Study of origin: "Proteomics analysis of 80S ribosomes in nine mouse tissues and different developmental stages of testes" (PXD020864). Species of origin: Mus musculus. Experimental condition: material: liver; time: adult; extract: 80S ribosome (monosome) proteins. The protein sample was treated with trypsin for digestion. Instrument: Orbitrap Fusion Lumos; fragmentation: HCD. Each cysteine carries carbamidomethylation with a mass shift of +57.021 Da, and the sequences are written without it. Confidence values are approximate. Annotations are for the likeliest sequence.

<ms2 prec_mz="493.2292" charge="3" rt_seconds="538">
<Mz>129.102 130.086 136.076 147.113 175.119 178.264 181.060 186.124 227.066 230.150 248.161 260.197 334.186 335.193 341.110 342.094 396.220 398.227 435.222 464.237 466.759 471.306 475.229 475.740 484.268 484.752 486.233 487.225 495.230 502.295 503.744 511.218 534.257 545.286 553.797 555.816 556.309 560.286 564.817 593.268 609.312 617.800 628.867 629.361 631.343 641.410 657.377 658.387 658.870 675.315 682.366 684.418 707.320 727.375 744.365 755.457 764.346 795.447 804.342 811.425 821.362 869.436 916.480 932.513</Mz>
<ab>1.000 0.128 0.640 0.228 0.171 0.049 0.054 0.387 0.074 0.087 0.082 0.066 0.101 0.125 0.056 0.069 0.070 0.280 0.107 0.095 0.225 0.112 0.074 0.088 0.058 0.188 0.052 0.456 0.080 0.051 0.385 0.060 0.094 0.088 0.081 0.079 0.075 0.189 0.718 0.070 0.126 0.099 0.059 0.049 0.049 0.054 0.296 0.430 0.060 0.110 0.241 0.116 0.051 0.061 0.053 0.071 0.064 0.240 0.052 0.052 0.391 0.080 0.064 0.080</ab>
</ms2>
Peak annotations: 129.102 is y1-H2O; 130.086 is y1-NH3; 147.113 is y1; 227.066 is b2-NH3; 230.150 is y2-H2O; 248.161 is y2; 335.193 is y3; 341.110 is b3-H2O; 342.094 is b3-NH3; 464.237 is y4; 475.229 is y9++; 487.225 is precursor-H2O+++; 495.230 is y10-NH3++; 503.744 is y10++; 511.218 is b5-H2O; 560.286 is y11++; 617.800 is y12++; 675.315 is y13++; 707.320 is y6; 764.346 is y7; 804.342 is y8-NH3; 821.362 is y8
Interpretation: QDDLGKGGNEESTK
Confidence: very high
Mods: none
Intensity explained: 39%
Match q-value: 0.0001
Protein: Superoxide dismutase [Cu-Zn] (Sod1, P08228)
Protein positions: 124-137
Observed mass: 1476.666 Da